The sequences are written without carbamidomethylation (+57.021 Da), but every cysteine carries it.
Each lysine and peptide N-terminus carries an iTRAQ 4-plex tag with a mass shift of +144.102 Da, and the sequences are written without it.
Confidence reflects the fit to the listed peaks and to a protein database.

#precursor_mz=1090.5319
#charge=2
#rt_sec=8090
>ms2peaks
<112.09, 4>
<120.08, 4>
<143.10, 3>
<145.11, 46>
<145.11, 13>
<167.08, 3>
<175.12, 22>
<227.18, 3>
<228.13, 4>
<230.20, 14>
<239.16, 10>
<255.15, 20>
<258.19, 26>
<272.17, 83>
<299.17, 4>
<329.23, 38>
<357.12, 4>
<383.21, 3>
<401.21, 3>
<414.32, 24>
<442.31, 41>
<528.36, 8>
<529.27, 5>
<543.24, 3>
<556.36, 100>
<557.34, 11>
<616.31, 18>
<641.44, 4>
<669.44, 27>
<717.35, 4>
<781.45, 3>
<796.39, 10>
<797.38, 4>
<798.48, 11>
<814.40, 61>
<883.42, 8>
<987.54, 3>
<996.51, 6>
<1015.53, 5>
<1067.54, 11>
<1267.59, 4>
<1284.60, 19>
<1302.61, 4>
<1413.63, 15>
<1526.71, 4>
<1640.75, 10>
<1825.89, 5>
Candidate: IALNLEGCALS[Phospho]PTSQEPR (prob. 0.99)
Formula: C86[13C]3H151N25[15N]O33PS
Theoretical neutral mass: 2179.0466 Da
Precursor mass error: +1.2 ppm
Share of listed intensity explained: 90%
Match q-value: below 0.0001
Protein: Opioid growth factor receptor (Ogfr, Q99PG2)
Location: 393-410
Species: Mus musculus
Observed mass: 2179.049 Da
Residues whose order the peaks leave open: G7-C8, A9-S11
Assignments: 112.09 (Imm-R-NH3) | 145.11 (intact tag) | 175.12 (y1) | 228.13 (internal LN) | 230.20 (a1) | 255.15 (y2-NH3) | 258.19 (b1) | 272.17 (y2) | 299.17 (internal ALN) | 329.23 (b2) | 383.21 (y3-H2O) | 401.21 (y3) | 414.32 (a3) | 442.31 (b3) | 528.36 (a4) | 529.27 (y4) | 543.24 (internal PTSQE) | 556.36 (b4) | 616.31 (y5) | 641.44 (a5) | 669.44 (b5) | 717.35 (y6) | 781.45 (b6-NH3) | 796.39 (y7-H2O) | 797.38 (y7-NH3) | 798.48 (b6) | 814.40 (y7) | 883.42 (y8-H3PO4) | 987.54 (a8) | 996.51 (y9-H3PO4) | 1015.53 (b8) | 1067.54 (y10-H3PO4) | 1284.60 (y12-H3PO4) | 1413.63 (y13-H3PO4)

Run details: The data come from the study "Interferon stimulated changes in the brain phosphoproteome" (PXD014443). Material from Mus musculus was analysed. Conditions of this sample: material: primary astrocytes; extract: singly phosphorylated peptides; fraction: 2. Enzymatic digestion was performed using trypsin. What were the spectra measured on? Q Exactive.